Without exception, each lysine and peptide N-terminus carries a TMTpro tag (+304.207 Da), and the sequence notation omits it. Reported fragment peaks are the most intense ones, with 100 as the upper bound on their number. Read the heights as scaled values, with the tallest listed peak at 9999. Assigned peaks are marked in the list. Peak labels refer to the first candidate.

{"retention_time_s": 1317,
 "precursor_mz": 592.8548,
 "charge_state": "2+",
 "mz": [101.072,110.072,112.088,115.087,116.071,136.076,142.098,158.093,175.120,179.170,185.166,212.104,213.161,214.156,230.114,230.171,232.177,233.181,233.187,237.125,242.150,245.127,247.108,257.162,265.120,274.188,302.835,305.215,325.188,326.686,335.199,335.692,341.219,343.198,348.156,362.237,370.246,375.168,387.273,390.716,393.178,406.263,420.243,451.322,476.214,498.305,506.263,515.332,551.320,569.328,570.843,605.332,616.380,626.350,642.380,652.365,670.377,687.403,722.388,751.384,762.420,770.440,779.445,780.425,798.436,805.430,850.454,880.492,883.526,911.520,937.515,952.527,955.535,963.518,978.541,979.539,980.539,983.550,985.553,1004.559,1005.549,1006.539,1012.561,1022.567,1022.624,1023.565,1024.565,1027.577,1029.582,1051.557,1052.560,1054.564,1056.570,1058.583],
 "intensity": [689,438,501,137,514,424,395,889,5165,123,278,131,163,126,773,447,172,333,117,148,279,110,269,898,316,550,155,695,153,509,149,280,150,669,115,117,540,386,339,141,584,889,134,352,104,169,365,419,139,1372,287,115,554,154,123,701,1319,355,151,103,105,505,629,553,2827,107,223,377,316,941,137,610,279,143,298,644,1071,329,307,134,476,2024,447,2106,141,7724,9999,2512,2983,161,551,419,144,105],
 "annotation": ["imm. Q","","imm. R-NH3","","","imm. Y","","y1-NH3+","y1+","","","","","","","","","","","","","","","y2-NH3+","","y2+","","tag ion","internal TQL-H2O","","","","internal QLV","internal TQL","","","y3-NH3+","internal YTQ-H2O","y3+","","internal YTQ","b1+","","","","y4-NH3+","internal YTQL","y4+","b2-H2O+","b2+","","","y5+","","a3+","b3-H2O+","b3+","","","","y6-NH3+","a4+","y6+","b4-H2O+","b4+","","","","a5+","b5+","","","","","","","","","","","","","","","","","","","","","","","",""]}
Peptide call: TYTQLVR - 99%
Modified residues: only the fixed ones
Error: +5.5 ppm
Share of listed intensity explained: 36%
From protein: U5 small nuclear ribonucleoprotein 200 kDa helicase (Snrnp200, Q6P4T2)
Taxon: Mus musculus
Residues the ladder does not order: none

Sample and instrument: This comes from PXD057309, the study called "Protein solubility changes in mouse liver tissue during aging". Sample: Mus musculus. The sample: run type: fraction series; material: liver; fraction: 40. Digestion was done with trypsin. Run on Orbitrap Exploris 480, fragmented with HCD.